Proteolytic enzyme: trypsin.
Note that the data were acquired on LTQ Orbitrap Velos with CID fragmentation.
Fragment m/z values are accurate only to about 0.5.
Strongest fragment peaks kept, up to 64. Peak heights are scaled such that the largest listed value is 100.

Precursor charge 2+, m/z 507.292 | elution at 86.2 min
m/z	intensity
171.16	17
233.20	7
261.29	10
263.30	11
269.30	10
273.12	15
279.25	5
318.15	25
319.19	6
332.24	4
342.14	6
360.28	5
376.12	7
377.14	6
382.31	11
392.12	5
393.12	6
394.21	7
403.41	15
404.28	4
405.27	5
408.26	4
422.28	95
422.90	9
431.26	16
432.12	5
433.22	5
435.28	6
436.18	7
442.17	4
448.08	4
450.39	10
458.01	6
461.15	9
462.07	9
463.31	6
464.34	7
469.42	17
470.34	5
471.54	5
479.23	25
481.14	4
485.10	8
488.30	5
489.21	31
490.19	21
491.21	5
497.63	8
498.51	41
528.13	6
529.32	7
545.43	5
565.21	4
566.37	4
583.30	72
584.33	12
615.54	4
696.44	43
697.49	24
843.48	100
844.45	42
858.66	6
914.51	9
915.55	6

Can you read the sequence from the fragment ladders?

Charge 2+ and m/z 507.292 put the neutral mass of the precursor at 1012.569 Da.

Take water plus a proton (19.018) as the start and read the y series from the C-terminus:
y2 269.30: +250.28 = perhaps H + L/I, or S + Y (order unknown)
y3 382.31: +113.01 = L/I
y4 469.42: +87.11 = S
y5 583.30: +113.88 = N
y6 696.44: +113.14 = L/I
y7 843.48: +147.04 = F
y8 914.51: +71.03 = A
From the last y ion to the whole peptide (MH+): 99.07 = V

Stepping through the b ions from the N-terminus, beginning from a proton (1.007):
b2 171.16: +170.15 = perhaps A + V, or G + L/I (order unknown)
b3 318.15: +146.99 = F
b4 431.26: +113.11 = L/I
b5 545.43: +114.17 = N
b 858.66: +313.23 = a stretch of undetermined residues
Taking water and the last b ion from MH+ leaves 136.91 = H

Given the precursor mass, the b ion at 858.66 and the y ion at 269.30 break bonds that are 113.38 apart: L/I

The peptide assignment is VAFLNSILH, for which the calculated mass is 1012.571 Da. These steps cannot tell L from I.

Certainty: firm, 99%
Ions assigned:
| m/z | ion |
|---|---|
| 171.16 | b2 |
| 269.30 | y2 |
| 318.15 | b3 |
| 382.31 | y3 |
| 422.28 | y7^2 |
| 431.26 | b4 |
| 432.12 | b4 M+1 |
| 469.42 | y4 |
| 470.34 | y4 M+1 |
| 498.51 | prec-H2O^2 |
| 545.43 | b5 |
| 566.37 | y5-NH3 |
| 583.30 | y5 |
| 584.33 | y5 M+1 |
| 696.44 | y6 |
| 697.49 | y6 M+1 |
| 843.48 | y7 |
| 844.45 | y7 M+1 |
| 858.66 | b8 |
| 914.51 | y8 |
| 915.55 | y8 M+1 |